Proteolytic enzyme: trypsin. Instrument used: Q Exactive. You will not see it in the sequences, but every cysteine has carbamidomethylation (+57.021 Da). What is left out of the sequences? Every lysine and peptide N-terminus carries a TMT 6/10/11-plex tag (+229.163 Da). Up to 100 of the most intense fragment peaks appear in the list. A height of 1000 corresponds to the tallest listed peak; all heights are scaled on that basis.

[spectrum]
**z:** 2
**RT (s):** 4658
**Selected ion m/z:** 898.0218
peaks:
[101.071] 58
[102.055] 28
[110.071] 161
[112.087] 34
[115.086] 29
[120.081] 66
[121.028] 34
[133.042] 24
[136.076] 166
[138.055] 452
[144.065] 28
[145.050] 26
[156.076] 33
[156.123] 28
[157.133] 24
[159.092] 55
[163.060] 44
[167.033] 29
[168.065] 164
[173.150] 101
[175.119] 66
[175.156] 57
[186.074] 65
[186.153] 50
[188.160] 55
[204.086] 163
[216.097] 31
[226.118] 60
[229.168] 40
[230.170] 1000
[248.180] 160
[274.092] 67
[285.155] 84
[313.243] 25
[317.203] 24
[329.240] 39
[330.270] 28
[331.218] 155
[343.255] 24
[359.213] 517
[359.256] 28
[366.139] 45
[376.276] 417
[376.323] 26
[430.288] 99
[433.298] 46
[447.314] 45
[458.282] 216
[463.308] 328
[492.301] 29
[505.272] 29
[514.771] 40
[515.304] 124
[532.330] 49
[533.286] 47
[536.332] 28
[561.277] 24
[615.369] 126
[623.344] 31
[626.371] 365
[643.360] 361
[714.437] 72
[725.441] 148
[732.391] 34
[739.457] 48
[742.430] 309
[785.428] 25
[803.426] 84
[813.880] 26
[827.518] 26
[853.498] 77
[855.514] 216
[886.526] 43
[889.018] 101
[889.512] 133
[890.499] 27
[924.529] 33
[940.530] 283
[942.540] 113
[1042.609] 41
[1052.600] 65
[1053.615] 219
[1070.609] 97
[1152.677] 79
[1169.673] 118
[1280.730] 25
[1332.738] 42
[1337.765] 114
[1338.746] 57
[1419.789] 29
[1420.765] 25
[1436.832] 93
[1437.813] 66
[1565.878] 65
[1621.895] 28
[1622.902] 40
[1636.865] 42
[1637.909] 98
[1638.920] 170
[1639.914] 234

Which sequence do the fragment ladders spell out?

Precursor (2+) at m/z 898.0218: neutral mass 1794.029 Da.

y series | from C-terminus | start H2O + H+ (19.018):
y1 376.276: +357.258 = K(+229.16)
y2 463.308: +87.032 = S
y3 626.371: +163.063 = Y
y4 725.441: +99.070 = V
y5 853.498: +128.057 = Q
y6 940.530: +87.032 = S
y7 1053.615: +113.085 = L/I
y8 1152.677: +99.062 = V
y9 1280.730: +128.053 = Q
y10 1337.765: +57.035 = G
y11 1436.832: +99.067 = V
Between the last y ion and the whole peptide (MH+): 358.20 = E with the terminal +229.16

b ladder (N-terminus first), start = proton (1.007):
b1 359.213: +358.206 = E with the terminal +229.16
b2 458.282: +99.069 = V
b3 515.304: +57.022 = G
b4 643.360: +128.056 = Q
b5 742.430: +99.070 = V
b6 855.514: +113.084 = L/I
b7 942.540: +87.026 = S
b8 1070.609: +128.069 = Q
b9 1169.673: +99.064 = V
b10 1332.738: +163.065 = Y
MH+ less water exceeds the last b ion by 444.29, corresponding to maybe K(+229.16) + S; order not shown

The peptide that matches is EVGQVLSQVYSK, with a calculated mass of 1794.029 Da. Caveat: nothing in these steps tells L from I.

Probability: 0.99
Annotation: y1+ (376.276), y2+ (463.308), y3+ (626.371), y4+ (725.441), y5+ (853.498), y6+ (940.530), y7+ (1053.615), y8+ (1152.677), y9+ (1280.730), y10+ (1337.765), y11+ (1436.832), b1+ (359.213), b2+ (458.282), b3+ (515.304), b4+ (643.360), b5+ (742.430), b6+ (855.514), b7+ (942.540), b8+ (1070.609), b9+ (1169.673), b10+ (1332.738), b7-H2O+ (924.529), b8-H2O+ (1052.600), a1+ (331.218), a2+ (430.288), a4+ (615.369), a5+ (714.437), a6+ (827.518), a8+ (1042.609), precursor-H2O++ (889.018), precursor-NH3++ (889.512), internal SQ (216.097), internal VGQ (285.155), imm(Q) (101.071), imm(E) (102.055), imm(Y) (136.076), whole tag (230.170)